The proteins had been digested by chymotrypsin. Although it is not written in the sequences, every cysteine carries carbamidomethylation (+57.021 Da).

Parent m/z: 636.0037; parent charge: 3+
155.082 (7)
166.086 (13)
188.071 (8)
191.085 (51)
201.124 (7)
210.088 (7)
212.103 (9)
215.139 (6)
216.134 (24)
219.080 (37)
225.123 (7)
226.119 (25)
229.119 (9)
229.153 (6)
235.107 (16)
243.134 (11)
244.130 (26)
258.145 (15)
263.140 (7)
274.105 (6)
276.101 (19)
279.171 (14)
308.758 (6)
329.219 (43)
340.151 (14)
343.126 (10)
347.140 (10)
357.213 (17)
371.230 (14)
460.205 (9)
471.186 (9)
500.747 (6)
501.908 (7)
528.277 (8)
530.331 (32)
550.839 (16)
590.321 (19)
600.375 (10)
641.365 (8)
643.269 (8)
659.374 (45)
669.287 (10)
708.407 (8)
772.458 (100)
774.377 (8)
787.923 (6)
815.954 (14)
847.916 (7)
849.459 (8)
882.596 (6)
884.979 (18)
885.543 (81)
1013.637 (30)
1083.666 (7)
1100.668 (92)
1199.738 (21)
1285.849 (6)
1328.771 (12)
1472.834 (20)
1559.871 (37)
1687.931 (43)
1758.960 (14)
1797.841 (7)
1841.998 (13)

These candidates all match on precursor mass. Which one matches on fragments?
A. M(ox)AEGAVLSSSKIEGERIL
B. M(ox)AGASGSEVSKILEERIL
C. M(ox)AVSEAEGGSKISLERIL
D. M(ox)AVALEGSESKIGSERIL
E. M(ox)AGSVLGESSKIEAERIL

The answer is B, M(ox)AGASGSEVSKILEERIL. Looking at matched b and y ions, we get 4 for A, 19 for B, 4 for C, 4 for D and 6 for E.

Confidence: very strong, 99%
Peaks accounted for: y4 = 530.331; y5 = 659.374; y6 = 772.458; y7 = 885.543; y8 = 1013.637; y9 = 1100.668; y9^2 = 550.839; y10 = 1199.738; y10^2 = 600.375; y11 = 1328.771; y12^2 = 708.407; y13 = 1472.834; y14 = 1559.871; y15^2 = 815.954; y16 = 1687.931; y17 = 1758.960; b2 = 219.080; b3 = 276.101; b4 = 347.140; y5-18 = 641.365; b2-64 = 155.082; b3-64 = 212.103; b8-64 = 643.269; a2 = 191.085; internal-EV-28 = 201.124; internal-LE-28 = 215.139; internal-SK = 216.134; internal-LE-18 = 225.123; internal-EV = 229.119; internal-LE = 243.134; internal-GSE = 274.105; internal-SKI = 329.219; internal-LEER = 528.277